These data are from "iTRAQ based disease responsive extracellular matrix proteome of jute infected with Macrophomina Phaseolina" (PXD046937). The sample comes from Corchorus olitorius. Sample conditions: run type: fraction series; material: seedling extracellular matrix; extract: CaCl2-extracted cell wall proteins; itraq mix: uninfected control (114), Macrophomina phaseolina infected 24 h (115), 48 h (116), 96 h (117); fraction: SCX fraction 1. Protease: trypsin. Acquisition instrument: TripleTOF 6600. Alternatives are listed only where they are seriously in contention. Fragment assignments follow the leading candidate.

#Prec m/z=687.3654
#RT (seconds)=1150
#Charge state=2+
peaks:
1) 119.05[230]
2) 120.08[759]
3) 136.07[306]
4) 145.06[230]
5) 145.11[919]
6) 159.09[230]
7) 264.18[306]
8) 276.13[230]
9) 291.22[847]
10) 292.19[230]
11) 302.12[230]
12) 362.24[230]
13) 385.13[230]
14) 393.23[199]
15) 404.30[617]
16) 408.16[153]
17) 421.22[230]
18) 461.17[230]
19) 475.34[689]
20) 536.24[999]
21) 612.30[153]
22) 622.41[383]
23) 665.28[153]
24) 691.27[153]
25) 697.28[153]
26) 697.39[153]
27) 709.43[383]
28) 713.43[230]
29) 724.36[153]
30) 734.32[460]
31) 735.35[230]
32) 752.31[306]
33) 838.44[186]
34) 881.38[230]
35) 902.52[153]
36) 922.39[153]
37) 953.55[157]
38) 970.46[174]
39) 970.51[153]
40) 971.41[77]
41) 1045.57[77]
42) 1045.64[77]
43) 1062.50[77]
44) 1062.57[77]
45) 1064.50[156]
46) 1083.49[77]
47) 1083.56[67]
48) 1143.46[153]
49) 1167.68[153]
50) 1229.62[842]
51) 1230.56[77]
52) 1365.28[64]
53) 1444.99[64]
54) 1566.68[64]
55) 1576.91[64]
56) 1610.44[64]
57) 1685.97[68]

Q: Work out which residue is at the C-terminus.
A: Lysine, i.e. K.

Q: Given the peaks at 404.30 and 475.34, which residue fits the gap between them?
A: The separation is 71.04, consistent with alanine (A) at residue mass 71.04.

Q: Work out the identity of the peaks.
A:
291.22  y1
404.30  y2
475.34  y3
622.41  y4
709.43  y5
421.22  b2
536.24  b3
665.28  b4
752.31  b5
734.32  b5-H2O
881.38  b6-H2O
264.18  a1
393.23  a2
120.08  imm F

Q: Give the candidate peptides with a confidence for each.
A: [+144.1021]-FEDESFALK[+144.1021]
Certainty: 99%